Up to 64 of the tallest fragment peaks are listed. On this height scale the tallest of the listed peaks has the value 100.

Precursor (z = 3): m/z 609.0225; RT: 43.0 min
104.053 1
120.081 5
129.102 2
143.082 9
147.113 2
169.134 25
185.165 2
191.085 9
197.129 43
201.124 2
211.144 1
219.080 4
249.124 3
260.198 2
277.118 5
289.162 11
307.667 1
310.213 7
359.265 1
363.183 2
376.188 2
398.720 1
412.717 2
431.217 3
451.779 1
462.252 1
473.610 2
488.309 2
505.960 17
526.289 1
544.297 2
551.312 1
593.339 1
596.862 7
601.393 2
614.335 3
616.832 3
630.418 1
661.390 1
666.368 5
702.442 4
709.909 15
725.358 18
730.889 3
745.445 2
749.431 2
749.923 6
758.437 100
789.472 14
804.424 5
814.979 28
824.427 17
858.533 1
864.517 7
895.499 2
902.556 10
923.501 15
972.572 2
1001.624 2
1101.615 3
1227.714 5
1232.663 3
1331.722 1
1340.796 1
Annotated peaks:
725.358 → b6
824.427 → b7
923.501 → b8
789.472 → y7
902.556 → y8
702.442 → y6
431.217 → int. STIE
147.113 → y1
363.183 → b6^2
1001.624 → y9
895.499 → a8
412.717 → b7^2
129.102 → y1-H2O
488.309 → y4
601.393 → y5
359.265 → y3
451.779 → y8^2
462.252 → b8^2
Best hit: NRPIEDVVISTIEIVK
Estimated confidence: near certain, 99%
Runners-up: n/a
Theoretical neutral mass: 1824.0357 Da
Precursor mass error: +5.5 ppm
Matched intensity: 22%
Bonds covered: 9 of 15
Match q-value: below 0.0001
Taxon: Cellulophaga lytica
Order not fixed by the main ion series: N1-D6, I14-V15
Probably mixed in: SMFEVMENIDKIELK (3+), giving b2 219.080, y2 260.198, y5 630.418, y6 745.445, y7 858.533, y8 972.572, y9 1101.615, y10 1232.663, y11 1331.722

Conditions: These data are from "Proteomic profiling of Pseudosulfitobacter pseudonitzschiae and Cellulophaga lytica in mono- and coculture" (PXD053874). The study's record names Cellulophaga lytica and Pseudosulfitobacter pseudonitzschiae. Conditions of this sample: material: cells from agar colonies; medium: RMAR agar (1.2% agar). The digesting enzyme was trypsin. Instrument and fragmentation method: Orbitrap Exploris 480, HCD.